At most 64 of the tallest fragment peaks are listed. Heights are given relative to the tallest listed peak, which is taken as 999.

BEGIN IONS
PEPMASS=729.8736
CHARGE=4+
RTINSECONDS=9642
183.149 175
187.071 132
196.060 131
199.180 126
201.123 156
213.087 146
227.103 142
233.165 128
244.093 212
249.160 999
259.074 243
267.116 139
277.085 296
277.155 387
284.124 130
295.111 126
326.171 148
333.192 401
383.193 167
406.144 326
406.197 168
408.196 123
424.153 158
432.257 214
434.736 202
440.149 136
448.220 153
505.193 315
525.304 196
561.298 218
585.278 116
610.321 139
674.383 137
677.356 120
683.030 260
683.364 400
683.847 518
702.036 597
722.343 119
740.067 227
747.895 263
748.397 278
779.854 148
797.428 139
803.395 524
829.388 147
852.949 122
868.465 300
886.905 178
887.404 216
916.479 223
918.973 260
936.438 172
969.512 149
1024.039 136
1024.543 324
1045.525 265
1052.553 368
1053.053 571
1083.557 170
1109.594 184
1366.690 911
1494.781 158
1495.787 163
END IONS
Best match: LYEM[Oxidation]FLGPLDQVKPWNTHGIEGISR (very high)
Mods: oxidation on M4 | Molecular formula: C133H202N34O38S | Theoretical neutral mass: 2915.4640 Da | Precursor mass error: +0.4 ppm | Protein match: Leucine--tRNA ligase (leuS, Q8KBY2) | Location: 601-625 | Taxon: Chlorobaculum tepidum | Observed mass: 2915.465 Da
Fragment assignments: 432.257 y4 | 561.298 y5 | 674.383 y6 | 868.465 y8 | 434.736 y8++ | 969.512 y9 | 1083.557 y10 | 1366.690 y12 | 683.847 y12++ | 1494.781 y13 | 747.895 y13++ | 797.428 y14++ | 918.973 y16++ | 1024.039 y18++ | 683.030 y18+++ | 1052.553 y19++ | 702.036 y19+++ | 277.155 b2 | 406.197 b3 | 852.949 y15-NH3++ | 249.160 a2 | 187.071 internal EG | 201.123 internal IS | 244.093 internal DQ | 259.074 internal EM[Oxidation]-H2O | 267.116 internal M[Oxidation]F-CO | 277.085 internal EM[Oxidation] | 295.111 internal M[Oxidation]F | 326.171 internal PLD | 383.193 internal GPLD | 406.144 internal EM[Oxidation]F-H2O | 408.196 internal M[Oxidation]FL | 424.153 internal EM[Oxidation]F | 440.149 internal YEM[Oxidation] | 683.364 y18+++ isotope | 748.397 y13++ isotope | 1024.543 y18++ isotope | 1053.053 y19++ isotope | 1495.787 y13 isotope

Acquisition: Derived from Chlorobaculum tepidum TLS. Recorded for this sample: material: whole cell lysate; time: 20 hours post incubation. The sample was digested using trypsin. The fragmentation method was HCD.